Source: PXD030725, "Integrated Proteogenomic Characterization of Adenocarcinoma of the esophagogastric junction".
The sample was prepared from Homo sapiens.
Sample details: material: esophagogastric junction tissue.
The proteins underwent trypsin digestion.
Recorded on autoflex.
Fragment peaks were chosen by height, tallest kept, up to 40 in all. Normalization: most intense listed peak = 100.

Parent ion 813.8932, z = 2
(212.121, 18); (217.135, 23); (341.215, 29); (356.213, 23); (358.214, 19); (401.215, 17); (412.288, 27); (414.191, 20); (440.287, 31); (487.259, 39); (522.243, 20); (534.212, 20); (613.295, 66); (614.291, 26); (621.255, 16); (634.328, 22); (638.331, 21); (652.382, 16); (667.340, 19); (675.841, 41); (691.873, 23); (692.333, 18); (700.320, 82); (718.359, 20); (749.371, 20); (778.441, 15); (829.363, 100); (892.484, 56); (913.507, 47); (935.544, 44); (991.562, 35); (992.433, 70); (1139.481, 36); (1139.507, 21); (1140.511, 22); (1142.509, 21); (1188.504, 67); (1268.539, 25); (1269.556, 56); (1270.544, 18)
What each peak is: b3 (358.214) | b4 (487.259) | b6-17 (700.320) | b9 (1140.511) | y11 (1269.556)
Sequence: KQTETEM(+15.99)LYGSAPR (60%)
Neutral mass: 1625.772 Da
Probably co-isolated: MLIEFYESPDPER [z=2] - y3 (401.215) | y5 (613.295) | b5 (634.328) | y7 (829.363) | y8 (992.433) | y9 (1139.507) | y10 (1268.539)